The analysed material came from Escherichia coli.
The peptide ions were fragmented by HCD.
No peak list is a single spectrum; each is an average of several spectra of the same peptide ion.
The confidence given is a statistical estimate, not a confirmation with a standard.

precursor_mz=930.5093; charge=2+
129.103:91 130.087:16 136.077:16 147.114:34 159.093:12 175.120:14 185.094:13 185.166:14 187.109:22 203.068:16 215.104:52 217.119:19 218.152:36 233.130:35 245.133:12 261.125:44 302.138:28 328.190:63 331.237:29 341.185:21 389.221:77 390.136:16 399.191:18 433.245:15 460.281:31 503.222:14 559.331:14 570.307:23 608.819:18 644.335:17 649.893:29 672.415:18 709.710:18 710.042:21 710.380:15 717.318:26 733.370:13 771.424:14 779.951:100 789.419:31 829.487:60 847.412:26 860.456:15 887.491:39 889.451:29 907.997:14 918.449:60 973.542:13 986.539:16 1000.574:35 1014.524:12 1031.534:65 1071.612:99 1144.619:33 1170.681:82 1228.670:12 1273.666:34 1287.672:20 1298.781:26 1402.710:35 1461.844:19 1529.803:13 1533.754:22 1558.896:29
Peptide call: SDVPYKVAINEAIELAK
Confidence in the match: confident, 99%
Competing matches: n/a
Mods: none
Molecular formula: C84H138N20O27
Theoretical neutral mass: 1859.0040 Da
Source protein: Transcription antitermination protein NusB (nusB, P0A780)
Organism: Escherichia coli
Order not shown by the fragments: S1-D2, N10-E11
Interpreted peaks: y1-H2O (129.103), y1-NH3 (130.087), imm. Y (136.077), y1 (147.114), DV-CO internal (187.109), b2 (203.068), DV internal (215.104), y2 (218.152), PY-CO internal (233.130), PY internal (261.125), b3 (302.138), y3 (331.237), PYK internal (389.221), b4 (399.191), y4 (460.281), PYKVA internal (559.331), b11++ (608.819), b12++ (644.335), y12++ (649.893), PYKVAI internal (672.415), y14++ (779.951), b7 (789.419), y15++ (829.487), b8 (860.456), y8 (887.491), b9 (973.542), y9 (1000.574), y10 (1071.612), y11 (1170.681), b12 (1287.672), y12 (1298.781), y13 (1461.844), b14 (1529.803), y14 (1558.896)